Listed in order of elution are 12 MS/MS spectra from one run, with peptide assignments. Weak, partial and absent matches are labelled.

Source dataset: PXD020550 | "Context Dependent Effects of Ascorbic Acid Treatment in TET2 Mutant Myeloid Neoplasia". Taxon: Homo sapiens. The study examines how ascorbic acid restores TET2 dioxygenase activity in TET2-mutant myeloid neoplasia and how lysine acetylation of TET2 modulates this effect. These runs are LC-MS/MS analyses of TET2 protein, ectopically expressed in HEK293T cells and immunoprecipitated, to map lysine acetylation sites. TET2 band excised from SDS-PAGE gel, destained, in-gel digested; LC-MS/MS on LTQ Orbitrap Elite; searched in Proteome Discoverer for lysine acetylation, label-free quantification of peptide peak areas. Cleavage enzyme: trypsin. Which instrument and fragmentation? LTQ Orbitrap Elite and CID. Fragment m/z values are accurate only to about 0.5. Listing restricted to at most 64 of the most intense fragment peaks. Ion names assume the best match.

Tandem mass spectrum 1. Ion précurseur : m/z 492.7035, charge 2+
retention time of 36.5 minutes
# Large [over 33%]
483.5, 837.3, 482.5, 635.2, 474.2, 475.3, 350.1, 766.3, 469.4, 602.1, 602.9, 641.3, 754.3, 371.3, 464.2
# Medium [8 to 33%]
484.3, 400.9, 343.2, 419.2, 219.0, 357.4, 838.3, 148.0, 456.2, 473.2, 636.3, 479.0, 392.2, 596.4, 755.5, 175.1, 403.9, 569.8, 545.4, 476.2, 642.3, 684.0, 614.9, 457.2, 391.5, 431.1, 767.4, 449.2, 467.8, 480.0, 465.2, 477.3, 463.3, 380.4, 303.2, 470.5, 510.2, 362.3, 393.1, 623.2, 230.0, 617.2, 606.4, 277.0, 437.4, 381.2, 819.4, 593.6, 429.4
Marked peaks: 148.0 is y1, 219.0 is y2, 350.1 is y3, 431.1 is b4-H2O, 449.2 is b4, 479.0 is y4, 483.5 is p-H2O²⁺, 617.2 is b6-H2O, 623.2 is y6, 635.2 is b6, 636.3 is b6 13C, 766.3 is b7, 767.4 is b7 13C, 819.4 is b8-H2O or y8-H2O, 837.3 is y8, 838.3 is y8 13C
Call: FVDSGEMAE
Match confidence: good, 95%
Monoisotopic mass: 983.3906 Da; Intensity explained: 35%; From protein: Histone acetyltransferase p300 (EP300, Q09472); Taxon: Homo sapiens

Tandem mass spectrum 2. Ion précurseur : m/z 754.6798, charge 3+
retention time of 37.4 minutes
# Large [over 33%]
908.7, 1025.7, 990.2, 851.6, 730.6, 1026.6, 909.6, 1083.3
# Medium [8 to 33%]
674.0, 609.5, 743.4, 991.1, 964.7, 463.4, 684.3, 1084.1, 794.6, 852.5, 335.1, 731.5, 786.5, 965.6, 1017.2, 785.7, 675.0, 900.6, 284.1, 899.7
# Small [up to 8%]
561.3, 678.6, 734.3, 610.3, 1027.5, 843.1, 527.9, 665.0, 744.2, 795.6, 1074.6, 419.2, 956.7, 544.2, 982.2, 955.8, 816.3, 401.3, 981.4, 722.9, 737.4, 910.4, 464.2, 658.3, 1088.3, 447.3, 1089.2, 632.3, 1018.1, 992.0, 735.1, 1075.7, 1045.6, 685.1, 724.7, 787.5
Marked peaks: 284.1 is b3, 335.1 is y2, 463.4 is y7²⁺, 609.5 is y9²⁺, 632.3 is y5, 658.3 is b6-NH3, 674.0 is y10²⁺, 684.3 is y16³⁺, 730.6 is y11²⁺, 794.6 is y12²⁺, 851.6 is y13²⁺ or b14²⁺, 899.7 is b15²⁺ or y14-H2O²⁺, 908.7 is y14²⁺, 964.7 is b16²⁺, 990.2 is y15²⁺, 1025.7 is y16²⁺, 1045.6 is b9, 1083.3 is y17²⁺
Call: PDAYNNQIEYEHRAPEC[Carbamidomethyl]R
Match confidence: good, 90%
Monoisotopic mass: 2260.9920 Da; Intensity explained: 56%; From protein: Methylcytosine dioxygenase TET2 (TET2, Q6N021); Taxon: Homo sapiens

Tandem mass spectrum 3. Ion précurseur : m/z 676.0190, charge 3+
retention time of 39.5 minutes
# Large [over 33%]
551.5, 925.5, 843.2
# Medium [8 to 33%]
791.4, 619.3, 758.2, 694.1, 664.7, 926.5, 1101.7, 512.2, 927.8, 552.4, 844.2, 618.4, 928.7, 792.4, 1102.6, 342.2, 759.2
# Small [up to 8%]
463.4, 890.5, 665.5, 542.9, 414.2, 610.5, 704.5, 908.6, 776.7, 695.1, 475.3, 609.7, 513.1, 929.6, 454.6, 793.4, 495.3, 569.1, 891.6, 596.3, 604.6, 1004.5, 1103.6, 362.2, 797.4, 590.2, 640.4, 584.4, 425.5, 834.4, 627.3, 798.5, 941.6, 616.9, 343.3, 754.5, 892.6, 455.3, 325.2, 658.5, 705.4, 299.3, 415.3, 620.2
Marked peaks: 325.2 is b3-NH3, 342.2 is b3, 362.2 is y3, 475.3 is y4, 495.3 is b4-NH3, 551.5 is y10²⁺, 616.9 is y11²⁺, 618.4 is b11²⁺, 619.3 is y16³⁺, 640.4 is b5, 694.1 is y13²⁺, 704.5 is y6, 705.4 is y6 13C, 758.2 is y14²⁺, 791.4 is y7, 792.4 is y7 13C, 843.2 is y15²⁺, 890.5 is y8, 891.6 is y8 13C, 925.5 is b8, 926.5 is b8 13C, 927.8 is y16²⁺, 1101.7 is y10, 1102.6 is y10 13C
Call: GNK[Acetyl]K[Acetyl]KPGMPNVSNDLSQK
Match confidence: fair, 80%
Also possible: GNK[Acetyl]KK[Acetyl]PGMPNVSNDLSQK - speculative, 5%
From protein: Histone acetyltransferase p300 (EP300, Q09472); Taxon: Homo sapiens

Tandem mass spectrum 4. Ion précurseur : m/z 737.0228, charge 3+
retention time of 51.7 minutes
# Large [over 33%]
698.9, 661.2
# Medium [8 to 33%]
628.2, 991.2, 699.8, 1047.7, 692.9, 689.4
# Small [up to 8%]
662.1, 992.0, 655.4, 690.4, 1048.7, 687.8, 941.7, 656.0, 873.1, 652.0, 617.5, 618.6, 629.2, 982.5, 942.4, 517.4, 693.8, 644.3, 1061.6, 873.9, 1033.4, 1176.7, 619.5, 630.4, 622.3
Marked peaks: 628.2 is b16³⁺, 661.2 is b17³⁺, 687.8 is b12²⁺, 689.4 is y6-NH3, 690.4 is y6-NH3 13C, 698.9 is b18³⁺, 873.1 is b15²⁺, 941.7 is b16²⁺, 991.2 is b17²⁺, 1047.7 is b18²⁺
Call: EDNREFGGKPEDEQLHVLP
Match confidence: good, 90%
Monoisotopic mass: 2208.0447 Da; Intensity explained: 76%; From protein: Methylcytosine dioxygenase TET2 (TET2, Q6N021); Taxon: Homo sapiens

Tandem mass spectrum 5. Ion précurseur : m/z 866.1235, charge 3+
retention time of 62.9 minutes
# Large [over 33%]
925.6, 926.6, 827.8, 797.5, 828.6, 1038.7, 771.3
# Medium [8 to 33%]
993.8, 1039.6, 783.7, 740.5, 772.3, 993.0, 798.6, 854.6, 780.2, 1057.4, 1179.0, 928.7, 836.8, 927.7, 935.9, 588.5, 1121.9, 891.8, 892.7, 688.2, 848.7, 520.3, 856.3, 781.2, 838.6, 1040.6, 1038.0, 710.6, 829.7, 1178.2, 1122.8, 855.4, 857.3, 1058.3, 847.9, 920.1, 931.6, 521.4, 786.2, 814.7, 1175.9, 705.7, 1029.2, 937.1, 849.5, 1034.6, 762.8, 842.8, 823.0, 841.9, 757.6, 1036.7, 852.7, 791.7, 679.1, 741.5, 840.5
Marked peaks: 588.5 is y12²⁺, 740.5 is y7, 741.5 is y7 13C, 797.5 is y8, 798.6 is y8 13C, 836.8 is b14²⁺, 842.8 is y16²⁺, 925.6 is y10, 926.6 is y10 13C, 993.0 is y19²⁺, 1034.6 is b19²⁺, 1038.7 is y11, 1039.6 is y11 13C, 1057.4 is y20²⁺, 1121.9 is y21²⁺, 1175.9 is y12, 1178.2 is y22²⁺
Call: QIIEKDEGPFYTHLGAGPNVAAIR
Match confidence: firm, 99%
Monoisotopic mass: 2595.3445 Da; Intensity explained: 40%; From protein: Methylcytosine dioxygenase TET2 (TET2, Q6N021); Taxon: Homo sapiens

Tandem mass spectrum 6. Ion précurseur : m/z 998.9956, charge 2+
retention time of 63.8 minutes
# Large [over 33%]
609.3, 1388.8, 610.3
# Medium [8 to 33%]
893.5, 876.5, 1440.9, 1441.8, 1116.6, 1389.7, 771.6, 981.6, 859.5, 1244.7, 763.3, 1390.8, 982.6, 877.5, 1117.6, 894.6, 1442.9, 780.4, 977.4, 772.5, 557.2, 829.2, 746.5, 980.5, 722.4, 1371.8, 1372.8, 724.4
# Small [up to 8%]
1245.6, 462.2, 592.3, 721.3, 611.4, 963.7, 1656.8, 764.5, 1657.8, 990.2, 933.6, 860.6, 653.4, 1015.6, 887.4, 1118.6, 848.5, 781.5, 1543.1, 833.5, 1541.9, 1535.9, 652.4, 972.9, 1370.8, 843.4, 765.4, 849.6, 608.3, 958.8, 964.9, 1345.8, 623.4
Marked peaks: 462.2 is y4, 557.2 is b5, 592.3 is y5-NH3, 609.3 is y5, 610.3 is y5 13C, 724.4 is y6, 771.6 is y13²⁺, 829.2 is y14²⁺, 876.5 is y15-H2O²⁺, 887.4 is y7, 990.2 is p-H2O²⁺, 1015.6 is y8, 1116.6 is y9, 1117.6 is y9 13C, 1244.7 is y10, 1245.6 is y10 13C, 1370.8 is b12-H2O, 1371.8 is b12-NH3, 1372.8 is b12-NH3 13C, 1388.8 is b12, 1389.7 is b12 13C, 1440.9 is y12, 1441.8 is y12 13C, 1535.9 is b13, 1541.9 is y13, 1656.8 is y14, 1657.8 is y14 13C
Call: NLLDTPVKTQYDFPSCR
Match confidence: firm, 99%
Monoisotopic mass: 1995.9724 Da; Intensity explained: 58%; From protein: Methylcytosine dioxygenase TET2 (TET2, Q6N021); Taxon: Homo sapiens

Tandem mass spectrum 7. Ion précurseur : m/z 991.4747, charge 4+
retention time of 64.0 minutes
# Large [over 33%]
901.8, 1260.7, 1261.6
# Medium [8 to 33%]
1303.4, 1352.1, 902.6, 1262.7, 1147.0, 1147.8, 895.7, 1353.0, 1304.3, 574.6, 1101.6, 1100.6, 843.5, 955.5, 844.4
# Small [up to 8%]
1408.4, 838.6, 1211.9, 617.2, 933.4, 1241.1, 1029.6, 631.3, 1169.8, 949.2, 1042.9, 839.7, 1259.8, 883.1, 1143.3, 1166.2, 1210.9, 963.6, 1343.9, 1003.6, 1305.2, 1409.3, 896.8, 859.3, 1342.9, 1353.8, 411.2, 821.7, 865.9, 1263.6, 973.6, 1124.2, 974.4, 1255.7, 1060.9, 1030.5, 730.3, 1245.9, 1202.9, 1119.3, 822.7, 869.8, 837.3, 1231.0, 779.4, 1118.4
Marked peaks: 574.6 is y10²⁺, 838.6 is y7, 843.5 is b8, 901.8 is y23³⁺, 1029.6 is b9, 1030.5 is b9 13C, 1100.6 is b10, 1147.0 is y19²⁺, 1259.8 is b22²⁺, 1260.7 is b11, 1261.6 is b11 13C, 1303.4 is y22²⁺, 1352.1 is y23²⁺
Call: LGYTTGHIWAC[Carbamidomethyl]PPSEGDDYIFHC[Carbamidomethyl]HPPDQKIPKPK picked at isotope +1
Match confidence: tentative, 40%
Also possible: LGYTTGHIWAC[Carbamidomethyl]PPSEGDDYIFHC[Carbamidomethyl]HPPDQ[Deamidated]KIPKPK - speculative, 25%

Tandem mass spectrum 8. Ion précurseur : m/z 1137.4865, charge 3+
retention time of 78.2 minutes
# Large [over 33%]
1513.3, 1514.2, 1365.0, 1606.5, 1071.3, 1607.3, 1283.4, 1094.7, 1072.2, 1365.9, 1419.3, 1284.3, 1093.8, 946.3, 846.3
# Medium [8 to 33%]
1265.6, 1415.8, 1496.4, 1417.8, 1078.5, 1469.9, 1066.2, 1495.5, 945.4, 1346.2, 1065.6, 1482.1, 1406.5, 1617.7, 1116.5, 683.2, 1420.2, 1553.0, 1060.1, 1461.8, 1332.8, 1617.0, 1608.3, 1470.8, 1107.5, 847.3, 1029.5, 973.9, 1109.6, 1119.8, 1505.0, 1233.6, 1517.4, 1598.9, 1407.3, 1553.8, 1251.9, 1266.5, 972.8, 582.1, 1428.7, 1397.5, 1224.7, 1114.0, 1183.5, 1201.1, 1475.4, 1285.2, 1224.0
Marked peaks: 582.1 is y4, 683.2 is y5, 846.3 is y6, 847.3 is y6 13C, 945.4 is y7, 972.8 is y15²⁺, 1029.5 is y16²⁺, 1071.3 is y25³⁺, 1093.8 is y17²⁺, 1107.5 is b9-H2O, 1114.0 is y26³⁺, 1224.7 is b10 or b20-H2O²⁺, 1233.6 is b20²⁺, 1265.6 is y20²⁺, 1283.4 is b21²⁺, 1365.0 is b22²⁺, 1419.3 is y22²⁺, 1469.9 is y23²⁺, 1495.5 is b24²⁺, 1513.3 is y24²⁺, 1606.5 is y25²⁺, 1617.0 is b26²⁺
Call: AQWSTM[Oxidation]C[Carbamidomethyl]MLVELHTQSQDRFVYTC[Carbamidomethyl]NEC[Carbamidomethyl]
Match confidence: fair, 65%
Also possible: AQWSTMC[Carbamidomethyl]M[Oxidation]LVELHTQSQDRFVYTC[Carbamidomethyl]NEC[Carbamidomethyl] - speculative, 35%
From protein: Histone acetyltransferase p300 (EP300, Q09472); Taxon: Homo sapiens

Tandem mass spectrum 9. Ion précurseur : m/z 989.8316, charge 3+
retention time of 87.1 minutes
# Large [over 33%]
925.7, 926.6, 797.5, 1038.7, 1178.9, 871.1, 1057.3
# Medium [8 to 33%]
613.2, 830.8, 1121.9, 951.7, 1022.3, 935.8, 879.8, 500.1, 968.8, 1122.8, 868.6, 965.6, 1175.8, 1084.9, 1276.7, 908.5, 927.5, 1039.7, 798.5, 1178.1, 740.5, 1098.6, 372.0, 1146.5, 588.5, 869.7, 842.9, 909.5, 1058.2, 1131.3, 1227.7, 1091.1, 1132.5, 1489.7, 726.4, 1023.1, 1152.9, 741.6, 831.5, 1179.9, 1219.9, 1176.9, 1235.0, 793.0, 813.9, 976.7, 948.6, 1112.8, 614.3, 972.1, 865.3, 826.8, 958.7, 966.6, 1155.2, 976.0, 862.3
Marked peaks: 500.1 is b4, 588.5 is y12²⁺, 613.2 is b5, 614.3 is b5 13C, 726.4 is b6, 740.5 is y7, 797.5 is y8, 798.5 is y8 13C, 813.9 is b22³⁺, 842.9 is y16²⁺, 868.6 is y9, 871.1 is y17²⁺, 908.5 is y10-NH3, 925.7 is y10, 926.6 is y10 13C, 935.8 is y18²⁺, 965.6 is b16²⁺ or b8-H2O, 1022.3 is b17²⁺, 1038.7 is y11, 1039.7 is y11 13C, 1057.3 is y20²⁺, 1098.6 is b9, 1121.9 is y21²⁺, 1175.8 is y12, 1176.9 is y12 13C, 1178.1 is y22²⁺, 1227.7 is b10, 1235.0 is y23²⁺, 1276.7 is y13
Call: C[Carbamidomethyl]VEQ[Ammonia-loss]IIEKDEGPFYTHLGAGPNVAAIR
Match confidence: fair, 70%

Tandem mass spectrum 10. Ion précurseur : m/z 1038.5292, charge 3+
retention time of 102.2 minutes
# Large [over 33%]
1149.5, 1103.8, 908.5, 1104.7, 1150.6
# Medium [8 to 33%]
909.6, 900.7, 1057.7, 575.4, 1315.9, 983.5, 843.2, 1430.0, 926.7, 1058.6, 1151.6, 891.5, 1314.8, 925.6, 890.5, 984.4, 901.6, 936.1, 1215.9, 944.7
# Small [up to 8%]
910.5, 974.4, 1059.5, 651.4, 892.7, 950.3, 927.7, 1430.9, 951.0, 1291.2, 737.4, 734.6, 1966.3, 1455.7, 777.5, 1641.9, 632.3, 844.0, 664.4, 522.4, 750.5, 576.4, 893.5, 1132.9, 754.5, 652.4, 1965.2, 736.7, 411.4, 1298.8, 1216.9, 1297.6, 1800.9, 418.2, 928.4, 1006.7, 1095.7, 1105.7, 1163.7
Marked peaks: 418.2 is y4, 575.4 is y10²⁺, 664.4 is y6, 843.2 is y15²⁺, 890.5 is b10-H2O, 891.5 is b10-NH3 or y16-H2O²⁺, 900.7 is y16²⁺, 908.5 is b10, 909.6 is b10 13C, 926.7 is b19²⁺, 950.3 is y17²⁺, 983.5 is b20²⁺, 1006.7 is y18²⁺, 1103.8 is y20²⁺, 1149.5 is y10, 1150.6 is y10 13C, 1215.9 is b13, 1291.2 is b25²⁺, 1314.8 is b14, 1430.0 is b15, 1430.9 is b15 13C, 1641.9 is b17, 1965.2 is b20, 1966.3 is b20 13C
Call: LIAGPAANSLPPIVDPDPLIPC[Carbamidomethyl]DLMDGRDA
Match confidence: good, 90%
Monoisotopic mass: 3112.5573 Da; Intensity explained: 64%; From protein: Histone acetyltransferase p300 (EP300, Q09472); Taxon: Homo sapiens

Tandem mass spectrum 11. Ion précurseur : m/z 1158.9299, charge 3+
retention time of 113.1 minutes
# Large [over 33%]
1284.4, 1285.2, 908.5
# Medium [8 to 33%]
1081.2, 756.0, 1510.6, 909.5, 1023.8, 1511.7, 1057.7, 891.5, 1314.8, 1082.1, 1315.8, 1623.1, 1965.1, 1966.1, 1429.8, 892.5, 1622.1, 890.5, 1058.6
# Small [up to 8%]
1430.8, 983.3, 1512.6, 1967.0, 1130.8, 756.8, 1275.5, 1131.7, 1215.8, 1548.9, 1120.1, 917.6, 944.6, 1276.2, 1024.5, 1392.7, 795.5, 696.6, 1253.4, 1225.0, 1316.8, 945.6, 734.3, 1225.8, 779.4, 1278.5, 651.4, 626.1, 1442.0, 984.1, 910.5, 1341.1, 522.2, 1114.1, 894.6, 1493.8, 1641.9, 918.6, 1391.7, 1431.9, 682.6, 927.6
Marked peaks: 756.0 is y13²⁺, 779.4 is y7, 795.5 is b9, 890.5 is b10-H2O, 891.5 is b10-NH3, 892.5 is b10-NH3 13C, 908.5 is b10, 909.5 is b10 13C, 1023.8 is y18²⁺, 1081.2 is y19²⁺, 1130.8 is y20²⁺, 1215.8 is b13, 1284.4 is y23²⁺, 1314.8 is b14, 1315.8 is b14 13C, 1341.1 is y24²⁺, 1429.8 is b15, 1430.8 is b15 13C, 1510.6 is y13, 1511.7 is y13 13C, 1622.1 is b31²⁺, 1641.9 is b17, 1965.1 is b20, 1966.1 is b20 13C
Call: LIAGPAANSLPPIVDPDPLIPC[Carbamidomethyl]DLMDGRDAFLT
Match confidence: good, 90%
Monoisotopic mass: 3473.7575 Da; Intensity explained: 62%; From protein: Histone acetyltransferase p300 (EP300, Q09472); Taxon: Homo sapiens

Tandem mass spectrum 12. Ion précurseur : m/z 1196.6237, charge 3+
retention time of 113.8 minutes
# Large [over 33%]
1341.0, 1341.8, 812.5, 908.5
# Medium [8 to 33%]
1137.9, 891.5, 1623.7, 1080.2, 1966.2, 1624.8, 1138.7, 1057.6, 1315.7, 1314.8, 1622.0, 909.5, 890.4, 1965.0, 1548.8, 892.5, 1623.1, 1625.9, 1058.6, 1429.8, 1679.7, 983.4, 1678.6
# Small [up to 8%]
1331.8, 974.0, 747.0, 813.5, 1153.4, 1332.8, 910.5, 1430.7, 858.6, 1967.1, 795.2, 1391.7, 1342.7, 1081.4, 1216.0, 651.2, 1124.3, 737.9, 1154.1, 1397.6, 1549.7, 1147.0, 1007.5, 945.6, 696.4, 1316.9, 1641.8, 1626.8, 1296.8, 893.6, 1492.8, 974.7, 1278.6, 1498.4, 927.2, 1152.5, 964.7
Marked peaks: 812.5 is y14²⁺ or b17-H2O²⁺, 890.4 is b10-H2O, 891.5 is b10-NH3, 892.5 is y8, 893.6 is y8 13C, 908.5 is b10, 909.5 is b10 13C, 983.4 is b20²⁺, 1007.5 is y9, 1080.2 is y19²⁺, 1137.9 is y20²⁺, 1296.8 is b14-H2O, 1314.8 is b14, 1315.7 is b14 13C, 1331.8 is y24-H2O²⁺, 1341.0 is y24²⁺, 1429.8 is b15, 1430.7 is b15 13C, 1622.0 is b31²⁺, 1623.7 is y14, 1624.8 is y14 13C, 1641.8 is b17, 1678.6 is b32²⁺, 1965.0 is b20, 1966.2 is b20 13C
Call: LIAGPAANSLPPIVDPDPLIPC[Carbamidomethyl]DLMDGRDAFLTL
Match confidence: good, 90%
Monoisotopic mass: 3586.8415 Da; Intensity explained: 60%; From protein: Histone acetyltransferase p300 (EP300, Q09472); Taxon: Homo sapiens